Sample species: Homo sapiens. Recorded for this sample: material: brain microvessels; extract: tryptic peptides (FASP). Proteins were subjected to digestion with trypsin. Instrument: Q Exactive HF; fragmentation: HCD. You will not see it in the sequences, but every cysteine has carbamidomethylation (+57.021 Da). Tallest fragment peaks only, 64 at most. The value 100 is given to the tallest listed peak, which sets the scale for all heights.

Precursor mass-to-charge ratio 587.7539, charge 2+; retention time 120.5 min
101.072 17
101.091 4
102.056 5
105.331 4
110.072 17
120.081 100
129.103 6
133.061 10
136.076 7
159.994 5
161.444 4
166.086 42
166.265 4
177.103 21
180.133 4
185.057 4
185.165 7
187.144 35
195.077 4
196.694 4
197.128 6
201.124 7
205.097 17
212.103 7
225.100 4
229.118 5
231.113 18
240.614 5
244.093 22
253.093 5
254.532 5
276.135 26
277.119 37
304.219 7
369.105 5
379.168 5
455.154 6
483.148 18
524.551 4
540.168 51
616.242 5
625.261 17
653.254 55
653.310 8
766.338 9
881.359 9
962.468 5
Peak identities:
166.086: y1 +F
483.148: b4
540.168: b5 +G
653.254: b6 +I
766.338: b7 +L
881.359: b8 +D
276.135: y2-H2O
277.119: y2-NH3
455.154: a4
625.261: a6
201.124: internal LD-CO
225.100: internal DH-CO
229.118: internal LD
244.093: internal DQ
253.093: internal DH
101.072: immonium Q
110.072: immonium H
120.081: immonium F
Best candidate: DDDHGILDQF
Probability: 99%
Lower-ranked matches: -
Modifications: none; Mass error: -0.5 ppm; Intensity explained: 66%; Bonds covered: 6 of 9; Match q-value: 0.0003; From protein: PALM2-AKAP2 fusion protein (PALM2AKAP2, Q9Y2D5); Location: 680-689; Species: Homo sapiens; Precursor neutral mass: 1173.493 Da